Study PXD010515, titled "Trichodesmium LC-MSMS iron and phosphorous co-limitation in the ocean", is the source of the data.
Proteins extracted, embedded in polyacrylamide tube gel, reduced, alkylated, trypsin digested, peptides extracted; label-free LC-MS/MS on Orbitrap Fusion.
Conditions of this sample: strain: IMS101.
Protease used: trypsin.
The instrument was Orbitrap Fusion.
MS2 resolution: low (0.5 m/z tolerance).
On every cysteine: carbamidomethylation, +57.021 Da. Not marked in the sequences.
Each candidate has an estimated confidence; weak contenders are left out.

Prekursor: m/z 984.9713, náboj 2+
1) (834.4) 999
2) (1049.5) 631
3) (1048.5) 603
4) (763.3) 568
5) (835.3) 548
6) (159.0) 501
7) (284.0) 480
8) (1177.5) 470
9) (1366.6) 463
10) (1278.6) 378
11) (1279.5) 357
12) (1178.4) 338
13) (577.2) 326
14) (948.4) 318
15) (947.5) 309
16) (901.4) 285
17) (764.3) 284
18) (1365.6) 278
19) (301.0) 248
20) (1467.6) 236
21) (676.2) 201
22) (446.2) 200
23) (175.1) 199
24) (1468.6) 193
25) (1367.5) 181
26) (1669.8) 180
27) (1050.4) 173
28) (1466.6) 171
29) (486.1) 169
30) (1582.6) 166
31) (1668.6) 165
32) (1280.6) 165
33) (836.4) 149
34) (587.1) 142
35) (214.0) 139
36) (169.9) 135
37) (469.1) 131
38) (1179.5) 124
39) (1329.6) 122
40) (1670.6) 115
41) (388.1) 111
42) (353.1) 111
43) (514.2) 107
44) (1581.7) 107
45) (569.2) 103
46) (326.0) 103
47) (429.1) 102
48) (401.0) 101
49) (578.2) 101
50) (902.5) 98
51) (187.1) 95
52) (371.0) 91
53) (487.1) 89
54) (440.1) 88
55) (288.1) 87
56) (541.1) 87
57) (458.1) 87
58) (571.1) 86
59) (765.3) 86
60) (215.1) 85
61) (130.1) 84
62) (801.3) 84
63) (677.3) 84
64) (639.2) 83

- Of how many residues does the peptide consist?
  Peptide length = 18 residues.

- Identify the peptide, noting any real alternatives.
  1. WNSDTSTETIASVMSALR (confidence 99%)

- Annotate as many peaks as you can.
  y1 = 175.1, b2-NH3 = 284.0, y2 = 288.1, b2 = 301.0, b3-NH3 = 371.0, b3 = 388.1, y4-NH3 = 429.1, y4 = 446.2, b4-NH3 = 486.1, y5 = 577.2, y5 iso1 = 578.2, b5-NH3 = 587.1, y6 = 676.2, y6 iso1 = 677.3, y7 = 763.3, y7 iso1 = 764.3, y8 = 834.4, y8 iso1 = 835.3, y9 = 947.5, y10 = 1048.5, y11 = 1177.5, y11 iso1 = 1178.4, y12 = 1278.6, y12 iso1 = 1279.5, y13 = 1365.6, y14 = 1466.6, y15 = 1581.7, a15 = 1582.6, y16 = 1668.6, y16 iso1 = 1669.8

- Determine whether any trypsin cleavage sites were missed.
  None were missed.

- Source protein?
  Stress responsive alpha-beta barrel (Tery_0681, Q118F6), residues 10 to 27.